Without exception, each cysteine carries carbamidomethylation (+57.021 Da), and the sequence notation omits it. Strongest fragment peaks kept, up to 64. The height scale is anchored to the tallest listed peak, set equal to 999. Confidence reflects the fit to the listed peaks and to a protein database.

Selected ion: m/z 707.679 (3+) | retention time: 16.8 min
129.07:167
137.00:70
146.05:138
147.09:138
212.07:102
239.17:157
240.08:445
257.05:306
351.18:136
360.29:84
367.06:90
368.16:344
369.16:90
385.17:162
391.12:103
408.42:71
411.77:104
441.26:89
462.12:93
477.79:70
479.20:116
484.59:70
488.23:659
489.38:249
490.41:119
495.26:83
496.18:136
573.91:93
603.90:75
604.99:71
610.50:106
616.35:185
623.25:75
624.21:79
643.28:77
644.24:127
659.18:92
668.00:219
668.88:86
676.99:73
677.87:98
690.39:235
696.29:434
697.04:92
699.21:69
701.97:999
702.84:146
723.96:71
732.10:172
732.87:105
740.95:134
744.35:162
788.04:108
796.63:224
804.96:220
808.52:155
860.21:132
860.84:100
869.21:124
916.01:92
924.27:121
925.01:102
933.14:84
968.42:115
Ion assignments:
y(1): 147.09
y(3): 391.12
y(4): 488.23
y(5): 616.35
y(6): 744.35
y(7)²⁺: 441.26
y(8): 968.42
y(8)²⁺: 484.59
y(11)²⁺: 676.99
y(12)²⁺: 740.95
y(13)²⁺: 804.96
y(14)²⁺: 869.21
y(15)²⁺: 933.14
b(2): 257.05
b(3): 385.17
y(10)-H2O²⁺: 603.90
b(2)-NH3: 240.08
b(3)-NH3: 368.16
b(4)-NH3: 496.18
b(5)-H2O: 623.25
b(5)-NH3: 624.21
b(13)-H2O²⁺: 808.52
y(1)-H2O or b(2)²⁺: 129.07
prec-H2O³⁺: 701.97
b(3)-NH3 13C: 369.16
y(4) 13C: 489.38
Top hit: QQQQQQQQQSHQQPPFK 99%
PTMs: none
Elemental formula: C89H137N31O30
Calculated mass: 2120.0148 Da
Bonds covered: 12 of 16
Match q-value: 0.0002

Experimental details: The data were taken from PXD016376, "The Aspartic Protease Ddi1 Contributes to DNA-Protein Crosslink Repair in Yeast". The sample was sourced from Saccharomyces cerevisiae. Recorded for this sample: material: chromatin fraction. Cleavage enzyme: trypsin. Fragment spectra were generated by HCD and measured on Orbitrap Fusion. The fragment scans are low resolution (about ±0.5 m/z).